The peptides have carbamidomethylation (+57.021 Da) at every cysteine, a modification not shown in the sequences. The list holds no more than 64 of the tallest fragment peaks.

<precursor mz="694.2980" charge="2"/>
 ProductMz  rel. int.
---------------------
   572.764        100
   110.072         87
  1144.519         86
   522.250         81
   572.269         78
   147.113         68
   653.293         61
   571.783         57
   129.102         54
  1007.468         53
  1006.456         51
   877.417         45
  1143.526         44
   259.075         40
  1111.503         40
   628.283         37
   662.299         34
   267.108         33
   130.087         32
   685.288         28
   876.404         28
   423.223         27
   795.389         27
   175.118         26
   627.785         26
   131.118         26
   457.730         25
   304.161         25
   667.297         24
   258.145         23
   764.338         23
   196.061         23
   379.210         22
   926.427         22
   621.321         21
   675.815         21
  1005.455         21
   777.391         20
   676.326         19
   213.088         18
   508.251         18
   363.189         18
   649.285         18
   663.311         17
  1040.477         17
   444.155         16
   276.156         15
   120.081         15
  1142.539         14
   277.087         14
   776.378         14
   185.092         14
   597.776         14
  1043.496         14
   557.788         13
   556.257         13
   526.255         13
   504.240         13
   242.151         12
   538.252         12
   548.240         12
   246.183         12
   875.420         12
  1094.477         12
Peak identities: {"120.081": "immonium F", "129.102": "y1-H2O", "130.087": "y1-NH3", "147.113": "y1", "213.088": "b2-CH4SO", "258.145": "y2-H2O", "259.075": "b2-H2O", "276.156": "y2", "277.087": "b2", "423.223": "y3", "444.155": "b4-H2O", "538.252": "y4", "556.257": "y9²⁺", "649.285": "y5-H2O", "662.299": "precursor-CH4SO²⁺", "667.297": "y5", "685.288": "precursor-H2O²⁺", "777.391": "y6-H2O", "795.389": "y6", "926.427": "y7", "1040.477": "y8", "1094.477": "y9-NH3", "1111.503": "y9"}
Rank 1: EM(ox)ANMKEDFEK (99%)
Chemical formula: C57H90N14O22S2
Theoretical neutral mass: 1386.5796 Da
Precursor error: +1.4 ppm
Share of listed intensity explained: 31%
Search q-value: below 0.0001
Protein: Myosin-4 (Myh4, Q5SX39)
Protein positions: 852-862
Protein's organism: Mus musculus
Residues whose order the peaks leave open: E1-M2

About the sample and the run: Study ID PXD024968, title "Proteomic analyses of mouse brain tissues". The analysed material came from Mus musculus. Digestion was done with trypsin. Measured on Q Exactive HF (HCD).